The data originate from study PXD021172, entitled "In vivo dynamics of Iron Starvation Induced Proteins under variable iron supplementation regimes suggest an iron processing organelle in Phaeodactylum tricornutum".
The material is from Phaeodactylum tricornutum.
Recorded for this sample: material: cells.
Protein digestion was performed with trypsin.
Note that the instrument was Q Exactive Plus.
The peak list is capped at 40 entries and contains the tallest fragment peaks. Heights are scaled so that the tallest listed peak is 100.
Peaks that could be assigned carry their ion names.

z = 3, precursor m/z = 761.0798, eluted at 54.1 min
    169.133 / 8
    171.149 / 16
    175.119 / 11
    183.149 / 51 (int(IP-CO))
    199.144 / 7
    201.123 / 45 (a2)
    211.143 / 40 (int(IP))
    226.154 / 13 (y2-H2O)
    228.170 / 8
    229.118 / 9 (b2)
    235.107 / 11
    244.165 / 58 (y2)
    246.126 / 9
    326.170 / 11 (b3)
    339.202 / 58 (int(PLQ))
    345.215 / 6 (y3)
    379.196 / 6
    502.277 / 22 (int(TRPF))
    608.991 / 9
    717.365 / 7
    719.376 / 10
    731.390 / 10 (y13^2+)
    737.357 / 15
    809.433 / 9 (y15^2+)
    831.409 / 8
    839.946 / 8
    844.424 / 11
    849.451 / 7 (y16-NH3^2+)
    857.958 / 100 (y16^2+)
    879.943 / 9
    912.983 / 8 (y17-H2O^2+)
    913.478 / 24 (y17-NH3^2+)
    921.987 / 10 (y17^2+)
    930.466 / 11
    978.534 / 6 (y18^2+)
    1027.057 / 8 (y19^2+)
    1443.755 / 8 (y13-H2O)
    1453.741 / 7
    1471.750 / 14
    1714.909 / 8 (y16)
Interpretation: DIPLQPGVNETRPFATLSTPK - high, 90%
Chemical formula: C102H165N27O32; Calculated monoisotopic mass: 2280.2114 Da; Precursor error: +2.7 ppm; Cleavages seen: 8 of 20; Stretches of unproven order: D1-I2, G7-V8, N9-S18, P20-K21